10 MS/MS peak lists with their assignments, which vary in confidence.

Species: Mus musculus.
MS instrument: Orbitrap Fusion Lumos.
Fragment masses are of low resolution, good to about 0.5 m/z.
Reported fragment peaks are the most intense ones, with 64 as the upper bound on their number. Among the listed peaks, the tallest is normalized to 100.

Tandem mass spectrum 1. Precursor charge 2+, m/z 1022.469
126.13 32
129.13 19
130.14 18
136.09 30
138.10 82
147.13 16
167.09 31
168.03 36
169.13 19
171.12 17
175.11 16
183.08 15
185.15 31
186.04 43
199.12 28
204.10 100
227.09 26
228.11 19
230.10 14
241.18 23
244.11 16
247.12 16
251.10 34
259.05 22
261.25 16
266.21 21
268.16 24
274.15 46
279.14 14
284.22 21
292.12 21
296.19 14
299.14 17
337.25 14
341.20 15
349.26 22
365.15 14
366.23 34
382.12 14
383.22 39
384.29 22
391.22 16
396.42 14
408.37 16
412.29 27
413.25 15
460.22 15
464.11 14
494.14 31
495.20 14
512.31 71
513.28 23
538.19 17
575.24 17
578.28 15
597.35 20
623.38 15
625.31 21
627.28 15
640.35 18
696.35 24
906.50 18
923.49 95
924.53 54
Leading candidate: unknown

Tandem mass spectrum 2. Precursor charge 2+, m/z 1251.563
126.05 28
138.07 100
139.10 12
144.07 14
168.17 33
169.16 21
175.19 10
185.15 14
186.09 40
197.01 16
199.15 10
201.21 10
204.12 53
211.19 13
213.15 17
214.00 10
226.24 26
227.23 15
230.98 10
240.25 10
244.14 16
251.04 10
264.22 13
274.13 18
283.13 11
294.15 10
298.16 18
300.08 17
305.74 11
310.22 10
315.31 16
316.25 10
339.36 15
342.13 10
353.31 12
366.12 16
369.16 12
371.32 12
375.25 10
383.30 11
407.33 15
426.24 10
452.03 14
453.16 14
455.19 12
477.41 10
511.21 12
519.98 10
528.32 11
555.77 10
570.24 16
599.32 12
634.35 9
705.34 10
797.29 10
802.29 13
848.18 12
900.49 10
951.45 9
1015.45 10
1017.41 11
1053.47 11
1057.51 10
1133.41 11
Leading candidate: no peptide assigned

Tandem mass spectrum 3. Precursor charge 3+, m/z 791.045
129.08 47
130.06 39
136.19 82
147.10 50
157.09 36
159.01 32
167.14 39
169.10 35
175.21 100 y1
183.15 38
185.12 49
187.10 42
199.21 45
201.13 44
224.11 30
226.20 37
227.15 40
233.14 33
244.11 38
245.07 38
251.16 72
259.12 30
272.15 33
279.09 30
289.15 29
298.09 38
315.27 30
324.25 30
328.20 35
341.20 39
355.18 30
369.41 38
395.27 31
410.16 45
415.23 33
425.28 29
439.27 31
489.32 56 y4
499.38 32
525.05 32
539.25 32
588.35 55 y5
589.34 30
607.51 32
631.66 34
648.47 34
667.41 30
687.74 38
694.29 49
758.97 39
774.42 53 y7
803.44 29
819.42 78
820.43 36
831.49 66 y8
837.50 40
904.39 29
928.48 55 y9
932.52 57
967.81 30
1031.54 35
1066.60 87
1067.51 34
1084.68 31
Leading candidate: GTPPETPPEALVSS[Phospho]PGSVVQADR (0.85) / GTPPETPPEALVS[Phospho]SPGSVVQADR (0.05) / GTPPET[Phospho]PPEALVSSPGSVVQADR (0.05)
These differ only in where the modification sits.
Elemental formula: C98H160N27O39P
Bonds covered: 6 of 22
Taxon: Mus musculus

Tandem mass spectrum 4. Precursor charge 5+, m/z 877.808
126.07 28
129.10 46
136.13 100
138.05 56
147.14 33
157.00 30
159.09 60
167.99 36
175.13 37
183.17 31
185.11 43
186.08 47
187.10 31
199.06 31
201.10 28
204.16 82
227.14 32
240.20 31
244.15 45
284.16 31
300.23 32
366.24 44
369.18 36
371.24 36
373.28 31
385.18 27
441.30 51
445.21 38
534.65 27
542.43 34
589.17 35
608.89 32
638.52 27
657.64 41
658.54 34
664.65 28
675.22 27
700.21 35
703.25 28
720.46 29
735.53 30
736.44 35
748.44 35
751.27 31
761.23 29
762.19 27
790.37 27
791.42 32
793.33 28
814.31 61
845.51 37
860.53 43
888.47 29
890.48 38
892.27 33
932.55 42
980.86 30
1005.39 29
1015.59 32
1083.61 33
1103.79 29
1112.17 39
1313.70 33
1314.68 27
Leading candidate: unidentified

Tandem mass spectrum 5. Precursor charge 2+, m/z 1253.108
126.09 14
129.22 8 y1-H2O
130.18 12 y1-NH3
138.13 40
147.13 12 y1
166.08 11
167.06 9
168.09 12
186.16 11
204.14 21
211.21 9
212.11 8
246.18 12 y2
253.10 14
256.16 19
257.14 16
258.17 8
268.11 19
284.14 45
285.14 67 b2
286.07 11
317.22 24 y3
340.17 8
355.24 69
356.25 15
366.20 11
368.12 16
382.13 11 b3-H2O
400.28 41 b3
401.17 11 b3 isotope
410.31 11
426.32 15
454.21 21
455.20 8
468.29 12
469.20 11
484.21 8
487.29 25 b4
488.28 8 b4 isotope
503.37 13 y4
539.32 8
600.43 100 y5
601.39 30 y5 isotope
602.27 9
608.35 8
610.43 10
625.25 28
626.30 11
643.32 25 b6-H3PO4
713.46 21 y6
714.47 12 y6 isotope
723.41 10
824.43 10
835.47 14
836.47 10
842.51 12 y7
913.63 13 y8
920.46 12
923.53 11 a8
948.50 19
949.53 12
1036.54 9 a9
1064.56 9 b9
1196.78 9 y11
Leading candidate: FHDSSS[Phospho]PLLTSGPSVAELPWAVK (0.75) / FHDSS[Phospho]SPLLTSGPSVAELPWAVK (0.15)
These differ only in where the modification sits.
Taxon: Mus musculus

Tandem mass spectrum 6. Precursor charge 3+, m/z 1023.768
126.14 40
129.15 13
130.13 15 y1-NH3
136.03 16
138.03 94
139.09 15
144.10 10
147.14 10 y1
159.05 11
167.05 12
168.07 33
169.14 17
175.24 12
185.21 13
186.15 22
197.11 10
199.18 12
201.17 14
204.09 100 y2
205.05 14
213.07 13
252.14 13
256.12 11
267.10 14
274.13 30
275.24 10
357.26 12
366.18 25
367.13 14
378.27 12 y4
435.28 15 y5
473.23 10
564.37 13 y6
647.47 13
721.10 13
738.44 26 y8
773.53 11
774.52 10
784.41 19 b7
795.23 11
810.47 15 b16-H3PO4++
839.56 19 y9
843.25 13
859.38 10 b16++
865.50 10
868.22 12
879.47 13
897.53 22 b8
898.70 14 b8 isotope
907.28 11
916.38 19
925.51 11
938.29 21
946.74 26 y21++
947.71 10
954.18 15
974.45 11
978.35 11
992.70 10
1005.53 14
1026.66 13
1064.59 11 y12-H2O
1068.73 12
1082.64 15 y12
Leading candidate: HEATSEEILS[Phospho]PPSDSGGPDGSVTSSEGSSGK as its M+1 isotope (0.95)
Elemental formula: C120H191N34O58P
Bonds covered: 12 of 30
Taxon: Mus musculus

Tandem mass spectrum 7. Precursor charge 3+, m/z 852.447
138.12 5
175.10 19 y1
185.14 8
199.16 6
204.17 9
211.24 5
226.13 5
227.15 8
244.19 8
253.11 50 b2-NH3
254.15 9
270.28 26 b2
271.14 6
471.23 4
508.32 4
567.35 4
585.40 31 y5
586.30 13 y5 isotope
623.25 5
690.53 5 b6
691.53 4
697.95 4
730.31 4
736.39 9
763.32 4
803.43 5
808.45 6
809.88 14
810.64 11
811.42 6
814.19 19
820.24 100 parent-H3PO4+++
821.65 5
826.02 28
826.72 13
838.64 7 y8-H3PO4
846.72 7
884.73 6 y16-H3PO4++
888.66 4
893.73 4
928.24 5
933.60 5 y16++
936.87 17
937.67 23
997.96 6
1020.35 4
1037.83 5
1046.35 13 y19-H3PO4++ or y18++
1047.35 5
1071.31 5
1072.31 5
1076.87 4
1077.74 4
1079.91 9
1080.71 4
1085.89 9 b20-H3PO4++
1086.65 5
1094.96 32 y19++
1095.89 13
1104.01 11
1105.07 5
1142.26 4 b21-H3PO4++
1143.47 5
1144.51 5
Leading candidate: IRPPPELETSLTERPSS[Phospho]PSLLR (0.85) / IRPPPELETSLTERPS[Phospho]SPSLLR (0.10)
These differ only in where the modification sits.
Elemental formula: C108H184N31O38P
Bonds covered: 5 of 21
Taxon: Mus musculus

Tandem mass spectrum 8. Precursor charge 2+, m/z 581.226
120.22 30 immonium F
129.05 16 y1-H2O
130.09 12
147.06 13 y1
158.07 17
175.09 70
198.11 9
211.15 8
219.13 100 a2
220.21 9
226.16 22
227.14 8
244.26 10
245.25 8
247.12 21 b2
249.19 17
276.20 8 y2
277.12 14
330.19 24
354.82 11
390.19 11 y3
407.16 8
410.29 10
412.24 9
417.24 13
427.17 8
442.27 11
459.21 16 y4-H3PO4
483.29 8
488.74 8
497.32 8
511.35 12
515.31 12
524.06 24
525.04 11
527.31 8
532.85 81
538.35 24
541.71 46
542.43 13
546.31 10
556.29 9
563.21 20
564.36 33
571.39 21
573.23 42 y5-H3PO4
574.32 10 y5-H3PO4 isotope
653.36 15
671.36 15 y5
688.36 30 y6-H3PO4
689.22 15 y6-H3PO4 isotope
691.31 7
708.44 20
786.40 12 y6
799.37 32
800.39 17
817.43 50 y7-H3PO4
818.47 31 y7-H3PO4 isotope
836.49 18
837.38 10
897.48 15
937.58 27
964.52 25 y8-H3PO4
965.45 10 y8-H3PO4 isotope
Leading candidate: VFEDNS[Phospho]NEK (0.99)
Elemental formula: C45H69N12O22P
Bonds covered: 6 of 8
Taxon: Mus musculus

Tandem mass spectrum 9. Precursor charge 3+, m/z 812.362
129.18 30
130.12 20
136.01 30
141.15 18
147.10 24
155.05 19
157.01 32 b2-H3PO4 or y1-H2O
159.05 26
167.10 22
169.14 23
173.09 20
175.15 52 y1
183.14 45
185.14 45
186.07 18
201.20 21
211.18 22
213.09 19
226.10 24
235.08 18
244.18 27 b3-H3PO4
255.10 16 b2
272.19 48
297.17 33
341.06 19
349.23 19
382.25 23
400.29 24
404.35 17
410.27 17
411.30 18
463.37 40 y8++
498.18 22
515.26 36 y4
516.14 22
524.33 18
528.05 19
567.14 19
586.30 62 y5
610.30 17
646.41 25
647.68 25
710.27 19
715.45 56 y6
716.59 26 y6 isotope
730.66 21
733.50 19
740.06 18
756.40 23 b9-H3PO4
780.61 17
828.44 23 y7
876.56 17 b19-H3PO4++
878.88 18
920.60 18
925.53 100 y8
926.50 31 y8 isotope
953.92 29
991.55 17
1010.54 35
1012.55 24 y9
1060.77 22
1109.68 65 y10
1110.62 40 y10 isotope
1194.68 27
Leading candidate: SS[Phospho]SGASSPLSAEGQPSPLEAPNER (0.30) / SSSGASS[Phospho]PLSAEGQPSPLEAPNER (0.25) / S[Phospho]SSGASSPLSAEGQPSPLEAPNER (0.20) / SSSGAS[Phospho]SPLSAEGQPSPLEAPNER (0.10)
These differ only in where the modification sits.
Taxon: Mus musculus

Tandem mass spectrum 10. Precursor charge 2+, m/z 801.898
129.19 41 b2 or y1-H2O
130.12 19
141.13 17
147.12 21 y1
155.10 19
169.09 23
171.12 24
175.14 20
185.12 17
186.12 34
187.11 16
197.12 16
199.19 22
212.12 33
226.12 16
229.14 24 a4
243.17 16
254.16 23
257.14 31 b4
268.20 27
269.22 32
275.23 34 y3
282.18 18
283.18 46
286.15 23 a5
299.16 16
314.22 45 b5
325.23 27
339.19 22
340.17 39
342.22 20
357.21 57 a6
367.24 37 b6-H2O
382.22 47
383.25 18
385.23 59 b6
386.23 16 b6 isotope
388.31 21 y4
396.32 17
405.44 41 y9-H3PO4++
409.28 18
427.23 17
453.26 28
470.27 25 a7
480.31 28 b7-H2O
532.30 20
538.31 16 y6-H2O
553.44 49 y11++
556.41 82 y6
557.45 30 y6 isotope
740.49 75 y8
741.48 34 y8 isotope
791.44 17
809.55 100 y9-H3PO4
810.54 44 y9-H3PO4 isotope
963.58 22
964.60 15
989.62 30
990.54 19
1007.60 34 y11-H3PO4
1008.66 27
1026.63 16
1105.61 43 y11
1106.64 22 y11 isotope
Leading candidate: GAAGGALPTS[Phospho]PSPALGAK (0.70) / GAAGGALPTSPS[Phospho]PALGAK (0.25)
These differ only in where the modification sits.
Taxon: Mus musculus